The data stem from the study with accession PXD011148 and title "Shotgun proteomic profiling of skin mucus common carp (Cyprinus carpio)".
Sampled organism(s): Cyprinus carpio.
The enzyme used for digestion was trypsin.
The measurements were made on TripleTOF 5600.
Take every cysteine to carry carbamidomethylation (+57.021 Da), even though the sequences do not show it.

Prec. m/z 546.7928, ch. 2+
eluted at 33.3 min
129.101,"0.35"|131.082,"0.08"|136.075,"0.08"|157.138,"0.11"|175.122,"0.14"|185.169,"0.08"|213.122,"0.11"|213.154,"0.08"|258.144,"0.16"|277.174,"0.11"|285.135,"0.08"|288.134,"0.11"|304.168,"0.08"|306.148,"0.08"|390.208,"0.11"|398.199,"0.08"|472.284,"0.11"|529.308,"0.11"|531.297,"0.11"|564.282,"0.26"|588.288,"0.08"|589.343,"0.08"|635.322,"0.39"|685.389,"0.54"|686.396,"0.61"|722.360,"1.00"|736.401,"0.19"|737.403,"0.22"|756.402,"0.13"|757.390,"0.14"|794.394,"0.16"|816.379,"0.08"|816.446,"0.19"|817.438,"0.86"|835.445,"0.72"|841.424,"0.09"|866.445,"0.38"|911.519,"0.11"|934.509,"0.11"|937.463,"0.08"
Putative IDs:
1. SAVLSAFANGR: 0.99
Calculated mass: 1091.5724 Da
Share of listed intensity explained: 45%
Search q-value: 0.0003
Measured neutral mass: 1091.571 Da
Order taken from the database: S1-A2, F7-G10
Marked peaks:
- y1, 175.122
- y5, 564.282
- y6, 635.322
- y7, 722.360
- y8, 835.445
- y9, 934.509
- b3, 258.144
- b6, 529.308
- y8-H2O, 817.438
- a2, 131.082